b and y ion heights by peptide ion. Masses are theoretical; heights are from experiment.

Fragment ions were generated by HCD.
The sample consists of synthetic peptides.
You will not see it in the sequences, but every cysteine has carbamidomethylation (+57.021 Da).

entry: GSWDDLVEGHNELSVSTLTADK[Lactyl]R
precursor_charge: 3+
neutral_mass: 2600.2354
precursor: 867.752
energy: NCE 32
peakList:
  145.061: 30  # b2
  175.119: 641  # y1
  375.235: 951  # y2
  490.262: 144  # y3
  561.194: 47  # b5
  561.299: 374  # y4
  605.760: 61  # b11++
  662.347: 808  # y5
  670.281: 285  # b12++
  674.278: 193  # b6
  696.372: 490  # y12++
  753.394: 260  # y13++
  770.339: 10  # b14++
  773.346: 125  # b7
  775.431: 536  # y6
  821.923: 71  # y14++
  850.434: 505  # y15++
  876.479: 454  # y7
  914.955: 37  # y16++
  963.511: 999  # y8
  964.490: 502  # y17++
  1062.579: 232  # y9
  1078.545: 82  # y19++
  1149.611: 434  # y10
  1210.512: 28  # b11
  1262.695: 17  # y11
  1272.614: 16  # y22++
  1339.555: 90  # b12
  1452.639: 35  # b13
  1539.671: 31  # b14
  1638.740: 51  # b15

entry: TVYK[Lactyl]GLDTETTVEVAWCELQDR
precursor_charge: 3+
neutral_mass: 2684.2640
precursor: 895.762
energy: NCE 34
peakList:
  175.119: 999  # y1
  201.123: 286  # b2
  290.146: 176  # y2
  364.187: 58  # b3
  418.204: 46  # y3
  531.289: 483  # y4
  564.303: 182  # b4
  1079.526: 41  # b9

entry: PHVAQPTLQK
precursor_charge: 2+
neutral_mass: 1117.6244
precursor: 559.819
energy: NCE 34
peakList:
  147.113: 287  # y1
  235.119: 999  # b2
  275.171: 138  # y2
  334.187: 113  # b3
  511.293: 337  # y9++
  533.283: 188  # b5
  586.356: 330  # y5
  731.383: 67  # b7
  785.452: 325  # y7
  884.520: 401  # y8

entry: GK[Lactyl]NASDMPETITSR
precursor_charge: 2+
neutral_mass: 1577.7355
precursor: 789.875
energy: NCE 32
peakList:
  175.119: 115  # y1
  258.145: 538  # b2
  262.151: 82  # y2
  363.199: 260  # y3
  372.188: 351  # b3
  402.217: 25  # y7++
  443.225: 231  # b4
  467.737: 14  # y8++
  476.283: 42  # y4
  530.257: 41  # b5
  577.330: 95  # y5
  645.284: 16  # b6
  661.306: 4  # y12++
  706.373: 50  # y6
  761.364: 4  # y13++
  776.324: 35  # b7
  803.426: 999  # y7
  873.377: 1  # b8
  934.466: 396  # y8
  1049.493: 347  # y9
  1136.525: 466  # y10
  1207.562: 242  # y11
  1216.551: 21  # b11
  1321.605: 271  # y12

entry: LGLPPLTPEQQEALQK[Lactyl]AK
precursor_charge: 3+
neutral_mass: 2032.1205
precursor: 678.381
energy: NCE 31
peakList:
  147.113: 952  # y1
  171.113: 464  # b2
  218.150: 543  # y2
  284.197: 314  # b3
  365.727: 45  # y6++
  381.250: 177  # b4
  418.266: 487  # y3
  478.302: 85  # b5
  546.325: 480  # y4
  591.386: 211  # b6
  622.828: 201  # y10++
  671.354: 669  # y11++
  692.434: 415  # b7
  721.878: 9  # y12++
  730.446: 999  # y6
  789.487: 31  # b8
  859.488: 830  # y7
  875.473: 801  # y15++
  918.529: 128  # b9
  987.547: 283  # y8
  1046.588: 107  # b10
  1115.605: 42  # y9
  1174.647: 59  # b11
  1341.701: 122  # y11
  1374.726: 35  # b13